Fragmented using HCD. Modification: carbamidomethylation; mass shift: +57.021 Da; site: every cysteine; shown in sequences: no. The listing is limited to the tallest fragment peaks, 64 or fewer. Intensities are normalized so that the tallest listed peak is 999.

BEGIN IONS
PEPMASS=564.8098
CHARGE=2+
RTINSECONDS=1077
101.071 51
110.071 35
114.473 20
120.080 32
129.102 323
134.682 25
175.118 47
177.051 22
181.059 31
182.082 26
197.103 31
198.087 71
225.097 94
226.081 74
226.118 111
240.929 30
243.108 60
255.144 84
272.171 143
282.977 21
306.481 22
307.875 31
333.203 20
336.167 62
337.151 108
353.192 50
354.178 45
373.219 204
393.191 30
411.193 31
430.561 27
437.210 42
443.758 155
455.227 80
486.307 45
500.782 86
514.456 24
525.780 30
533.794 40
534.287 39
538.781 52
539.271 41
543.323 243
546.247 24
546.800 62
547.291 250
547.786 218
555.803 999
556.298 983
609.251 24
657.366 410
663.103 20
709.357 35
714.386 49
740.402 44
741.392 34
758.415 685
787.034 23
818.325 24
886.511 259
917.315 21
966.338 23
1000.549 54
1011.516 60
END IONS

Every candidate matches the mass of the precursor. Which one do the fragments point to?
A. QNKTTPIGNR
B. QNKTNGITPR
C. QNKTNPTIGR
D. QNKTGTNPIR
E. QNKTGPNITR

QNKTNGITPR (B). For the b and y ions, the match counts are 8 for A, 12 for B, 10 for C, 8 for D and 8 for E.

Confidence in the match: 0.99
Fragment ions:
101.071 a1
175.118 y1
225.097 b2-H2O
226.081 b2-NH3
243.108 b2
255.144 y2-NH3
272.171 y2
353.192 b3-H2O
354.178 b3-NH3
373.219 y3
443.758 y8 2+
455.227 b4-NH3
486.307 y4
500.782 y9 2+
543.323 y5
555.803 precursor-H2O 2+
556.298 precursor-NH3 2+
657.366 y6
740.402 y7-H2O
741.392 y7-NH3
758.415 y7
886.511 y8
1000.549 y9